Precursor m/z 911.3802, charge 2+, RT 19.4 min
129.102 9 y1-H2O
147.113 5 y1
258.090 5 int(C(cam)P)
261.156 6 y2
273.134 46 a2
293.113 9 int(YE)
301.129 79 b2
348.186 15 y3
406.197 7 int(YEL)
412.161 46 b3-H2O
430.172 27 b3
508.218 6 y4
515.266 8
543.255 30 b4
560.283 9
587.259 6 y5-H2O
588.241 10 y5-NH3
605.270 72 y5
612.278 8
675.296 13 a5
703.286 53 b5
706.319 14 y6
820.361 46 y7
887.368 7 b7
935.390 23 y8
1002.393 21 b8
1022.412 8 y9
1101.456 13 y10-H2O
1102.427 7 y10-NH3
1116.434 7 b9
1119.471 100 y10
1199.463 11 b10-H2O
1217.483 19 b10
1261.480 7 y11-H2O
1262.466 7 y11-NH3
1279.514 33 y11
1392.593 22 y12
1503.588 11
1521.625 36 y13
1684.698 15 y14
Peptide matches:
1. HYELC(cam)PSN(deam)NTPC(cam)SNK | almost certain, 98%
Modifications: carbamidomethylation on C5, deamidation on N8 and carbamidomethylation on C12
Molecular formula: C74H112N22O28S2
Monoisotopic mass: 1820.7458 Da
Share of listed intensity explained: 96%
Source protein: Uncharacterized protein (SMACR_05495, A0A8S8ZTU5)
Precursor neutral mass: 1820.746 Da
Order not shown by the fragments: none

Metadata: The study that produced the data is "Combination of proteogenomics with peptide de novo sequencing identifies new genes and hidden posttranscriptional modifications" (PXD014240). The sample originates from Sordaria macrospora. Sample conditions: strain: R19027 (wild type); genotype: wild type; genome: PRJNA391581; material: mycelium; time: 7 days; medium: BMM liquid medium; method: trypsin digestion, pH 8. Enzyme used for proteolysis: trypsin.